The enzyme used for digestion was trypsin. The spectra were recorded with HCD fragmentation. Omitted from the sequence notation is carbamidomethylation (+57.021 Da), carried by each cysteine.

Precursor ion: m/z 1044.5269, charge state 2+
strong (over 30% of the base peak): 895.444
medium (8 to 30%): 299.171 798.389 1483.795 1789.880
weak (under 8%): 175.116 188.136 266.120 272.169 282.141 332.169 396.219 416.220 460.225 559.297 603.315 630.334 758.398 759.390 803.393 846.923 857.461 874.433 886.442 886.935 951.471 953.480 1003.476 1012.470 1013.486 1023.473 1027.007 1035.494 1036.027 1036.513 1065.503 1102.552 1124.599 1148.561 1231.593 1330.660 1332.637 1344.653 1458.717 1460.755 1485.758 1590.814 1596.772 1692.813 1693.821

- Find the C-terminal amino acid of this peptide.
  Arginine, written R.

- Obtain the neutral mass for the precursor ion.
  2087.039 Da. Working: subtract the proton mass 1.00728 from the m/z, then multiply by 2.

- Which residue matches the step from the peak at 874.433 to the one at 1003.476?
  That is a gap of 129.043, so it matches glutamate (E) (residue mass 129.043).

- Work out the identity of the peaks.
  y1 at 175.116, y5 at 603.315, y7 at 803.393, y8 at 874.433, y9 at 1003.476, y10 at 1102.552, y11 at 1231.593, y12 at 1330.660, y13 at 1458.717, y14++ at 798.389, y15 at 1692.813, y15++ at 846.923, y16 at 1789.880, y16++ at 895.444, b2 at 299.171, b3 at 396.219, b5 at 630.334, b6 at 758.398, b7 at 857.461, b13 at 1485.758, y16-H2O++ at 886.442, y16-NH3++ at 886.935, b2-NH3 at 282.141, b14-NH3 at 1596.772, parent-NH3++ at 1036.027, internal PPH at 332.169, internal PPHQV at 559.297, y15 isotope at 1693.821

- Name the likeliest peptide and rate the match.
  [Acetyl]-KQPPHQVEVEAAEQNVSR (almost certain)

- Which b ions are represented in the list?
  b2, b3, b5, b6, b7 and b13.